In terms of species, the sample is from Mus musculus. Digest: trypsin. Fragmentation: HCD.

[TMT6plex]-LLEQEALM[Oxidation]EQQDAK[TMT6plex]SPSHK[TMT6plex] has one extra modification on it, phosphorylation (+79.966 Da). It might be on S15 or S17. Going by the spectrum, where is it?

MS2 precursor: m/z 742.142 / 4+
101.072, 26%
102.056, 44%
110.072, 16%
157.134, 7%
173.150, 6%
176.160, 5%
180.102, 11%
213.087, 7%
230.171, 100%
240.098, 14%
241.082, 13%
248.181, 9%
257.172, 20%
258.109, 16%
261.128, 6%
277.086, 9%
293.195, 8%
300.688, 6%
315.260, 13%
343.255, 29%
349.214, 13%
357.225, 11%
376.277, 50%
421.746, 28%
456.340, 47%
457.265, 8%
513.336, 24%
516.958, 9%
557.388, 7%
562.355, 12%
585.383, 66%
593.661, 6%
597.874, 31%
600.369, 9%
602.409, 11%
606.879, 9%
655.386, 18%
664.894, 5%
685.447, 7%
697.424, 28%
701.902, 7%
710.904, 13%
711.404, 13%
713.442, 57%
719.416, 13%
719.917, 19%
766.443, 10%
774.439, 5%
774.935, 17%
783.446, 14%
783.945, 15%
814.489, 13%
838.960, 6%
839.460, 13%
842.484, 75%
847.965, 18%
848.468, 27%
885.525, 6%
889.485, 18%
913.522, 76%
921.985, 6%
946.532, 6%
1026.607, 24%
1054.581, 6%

S15 accounts for y_4++ at 349.214, y_3+ at 600.369 and y_4+ at 697.424, which S17 cannot do. S15 carries the modification: [TMT6plex]-LLEQEALM[Oxidation]EQQDAK[TMT6plex]S[Phospho]PSHK[TMT6plex].

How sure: confident
Explained peaks:
* 101.072 = imm(Q)
* 102.056 = imm(E)
* 110.072 = imm(H)
* 230.171 = whole tag
* 240.098 = int(EQ-H2O)
* 257.172 = y_2++
* 258.109 = int(EQ)
* 261.128 = int(LM[Oxidation])
* 277.086 = int(M[Oxidation]E)
* 300.688 = y_3++
* 315.260 = a_1+
* 343.255 = b_1+
* 349.214 = y_4++
* 376.277 = y_1+
* 456.340 = b_2+
* 513.336 = y_2+
* 557.388 = a_3+
* 562.355 = y_6-H3PO4++
* 585.383 = b_3+
* 597.874 = y_7-H3PO4++
* 600.369 = y_3+
* 655.386 = y_8-H3PO4++
* 685.447 = a_4+
* 697.424 = y_4+
* 713.442 = b_4+
* 719.416 = y_9-H3PO4++
* 719.917 = y_9-H3PO4++ 13C
* 766.443 = y_5-H3PO4+
* 783.446 = y_10-H3PO4++
* 783.945 = y_10-H3PO4++ 13C
* 814.489 = a_5+
* 842.484 = b_5+
* 847.965 = y_11-H3PO4++
* 848.468 = y_11-H3PO4++ 13C
* 885.525 = a_6+
* 913.522 = b_6+
* 1026.607 = b_7+